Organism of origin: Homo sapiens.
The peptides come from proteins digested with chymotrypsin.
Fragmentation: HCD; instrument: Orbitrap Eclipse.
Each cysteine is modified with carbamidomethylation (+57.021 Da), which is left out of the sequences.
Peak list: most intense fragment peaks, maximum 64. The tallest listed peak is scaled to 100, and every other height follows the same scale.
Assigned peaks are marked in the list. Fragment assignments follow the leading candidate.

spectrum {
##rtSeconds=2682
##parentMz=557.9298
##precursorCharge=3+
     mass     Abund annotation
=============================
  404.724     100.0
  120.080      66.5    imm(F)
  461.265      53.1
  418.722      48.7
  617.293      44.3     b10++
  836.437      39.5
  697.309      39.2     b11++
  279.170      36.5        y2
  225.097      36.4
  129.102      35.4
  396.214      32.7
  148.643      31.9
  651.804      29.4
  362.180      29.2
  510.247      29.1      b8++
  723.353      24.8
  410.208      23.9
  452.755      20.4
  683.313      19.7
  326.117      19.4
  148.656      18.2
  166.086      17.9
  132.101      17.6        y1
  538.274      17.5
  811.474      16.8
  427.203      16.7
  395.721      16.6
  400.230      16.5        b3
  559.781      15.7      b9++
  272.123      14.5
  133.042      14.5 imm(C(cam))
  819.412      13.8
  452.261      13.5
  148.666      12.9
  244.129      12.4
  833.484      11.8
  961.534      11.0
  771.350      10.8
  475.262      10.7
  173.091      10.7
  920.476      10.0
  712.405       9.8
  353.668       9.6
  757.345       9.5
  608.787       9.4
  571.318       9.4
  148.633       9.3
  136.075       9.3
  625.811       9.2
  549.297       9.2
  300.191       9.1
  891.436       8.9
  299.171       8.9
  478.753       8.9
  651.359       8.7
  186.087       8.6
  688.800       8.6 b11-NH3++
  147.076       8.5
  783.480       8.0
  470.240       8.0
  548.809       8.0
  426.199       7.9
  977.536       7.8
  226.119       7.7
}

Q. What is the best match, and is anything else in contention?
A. KRDPCPHQVDCFL
Match confidence: 99%

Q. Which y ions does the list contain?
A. y1 and y2.

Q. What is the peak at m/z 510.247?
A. The peak at m/z 510.247 is the ion b8++, which here means the first 8 residues (KRDPCPHQ), charge 2+.

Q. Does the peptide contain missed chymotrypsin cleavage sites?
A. 1 altogether: after F12.